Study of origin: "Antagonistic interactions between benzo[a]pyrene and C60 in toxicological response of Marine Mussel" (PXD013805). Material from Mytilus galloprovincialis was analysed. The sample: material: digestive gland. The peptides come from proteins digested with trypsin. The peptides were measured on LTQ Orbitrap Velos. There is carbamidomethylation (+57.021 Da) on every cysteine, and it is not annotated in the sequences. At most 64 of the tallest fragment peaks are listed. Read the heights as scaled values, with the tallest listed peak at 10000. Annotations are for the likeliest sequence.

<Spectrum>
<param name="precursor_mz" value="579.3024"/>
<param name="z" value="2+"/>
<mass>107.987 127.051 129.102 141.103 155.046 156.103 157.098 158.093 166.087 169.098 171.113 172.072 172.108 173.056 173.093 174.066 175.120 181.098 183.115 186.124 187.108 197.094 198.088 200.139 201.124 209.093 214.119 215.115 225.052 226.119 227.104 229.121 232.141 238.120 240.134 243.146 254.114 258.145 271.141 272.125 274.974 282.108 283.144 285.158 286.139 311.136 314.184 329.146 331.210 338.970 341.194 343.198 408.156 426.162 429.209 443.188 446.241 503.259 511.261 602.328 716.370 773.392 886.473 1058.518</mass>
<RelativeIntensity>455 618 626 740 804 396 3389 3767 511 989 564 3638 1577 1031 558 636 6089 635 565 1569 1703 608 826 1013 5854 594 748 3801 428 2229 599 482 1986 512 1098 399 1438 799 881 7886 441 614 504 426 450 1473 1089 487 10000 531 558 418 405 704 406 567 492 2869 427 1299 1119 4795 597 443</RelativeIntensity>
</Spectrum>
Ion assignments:
175.120  y(1) +R
232.141  y(2) +G
331.210  y(3) +V
446.241  y(4) +D
503.259  y(5) +G
602.328  y(6) +V
716.370  y(7) +N
773.392  y(8) +G
886.473  y(9) +I
1058.518  y(11) +GD
157.098  b(2) +VG
272.125  b(3) +D
158.093  y(1)-NH3
215.115  y(2)-NH3
314.184  y(3)-NH3
429.209  y(4)-NH3
254.114  b(3)-H2O
129.102  a(2)
171.113  int IG
172.072  int GN
173.056  int GD
186.124  int NV-CO
201.124  int DI-CO
214.119  int NV
229.121  int DI
271.141  int GNV
285.158  int IGN
286.139  int GDI
329.146  int GDVG
Top hit: VGDIGNVGDVGR
Est. probability: 99%
Could also be: none
Modified residues: none; Theoretical neutral mass: 1156.5836 Da; Error: +5.7 ppm; Share of listed intensity explained: 72%; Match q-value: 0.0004; From protein: Uncharacterized protein (MGAL_10B077658, A0A8B6E5V0); Protein positions: 118-129; Neutral mass: 1156.590 Da; Order taken from the database: none